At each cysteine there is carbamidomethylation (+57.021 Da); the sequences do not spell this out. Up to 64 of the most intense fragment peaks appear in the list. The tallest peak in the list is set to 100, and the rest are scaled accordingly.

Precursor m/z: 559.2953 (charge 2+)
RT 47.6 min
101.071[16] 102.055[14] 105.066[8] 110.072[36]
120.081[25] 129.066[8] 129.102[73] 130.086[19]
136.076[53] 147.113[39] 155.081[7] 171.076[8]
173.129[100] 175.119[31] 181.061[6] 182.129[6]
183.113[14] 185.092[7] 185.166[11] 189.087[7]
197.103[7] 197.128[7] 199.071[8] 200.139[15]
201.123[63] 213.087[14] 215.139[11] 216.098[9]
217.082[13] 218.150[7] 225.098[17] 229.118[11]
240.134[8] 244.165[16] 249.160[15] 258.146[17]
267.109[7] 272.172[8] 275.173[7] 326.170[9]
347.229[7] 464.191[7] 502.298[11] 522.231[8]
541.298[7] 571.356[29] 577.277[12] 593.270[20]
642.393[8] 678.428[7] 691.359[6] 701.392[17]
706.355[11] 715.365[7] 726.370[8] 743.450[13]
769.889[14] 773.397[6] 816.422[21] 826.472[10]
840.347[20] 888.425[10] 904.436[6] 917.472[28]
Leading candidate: SLTDAQNLQK
How sure: 99%
Modified residues: none
Calculated monoisotopic mass: 1116.5775 Da
Mass error: -1.3 ppm
Matched intensity: 40%
Backbone bonds with an ion: 6 of 9
Order not shown by the fragments: S1-L2, A5-Q6, N7-L8
Annotated peaks: 101.071 imm. Q; 129.102 y(1)-H2O; 130.086 y(1)-NH3; 147.113 y(1); 173.129 a(2); 183.113 b(2)-H2O; 201.123 b(2); 258.146 y(2)-NH3; 275.173 y(2); 502.298 y(4); 701.392 y(6); 816.422 y(7); 917.472 y(8)

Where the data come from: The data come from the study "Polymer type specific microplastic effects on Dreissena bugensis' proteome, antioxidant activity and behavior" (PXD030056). organism=Dreissena rostriformis bugensis. Quagga mussels (Dreissena bugensis) were exposed for nine days to microplastic particles of polyamide, polyethylene terephthalate, polystyrene or polylactic acid, or to ground mussel shell as a natural particle control. Behaviour, antioxidant enzyme activity and the digestive gland proteome were compared between exposure groups. Conditions of this sample: material: digestive gland. The proteins underwent trypsin digestion. MS/MS acquired on Q Exactive HF-X.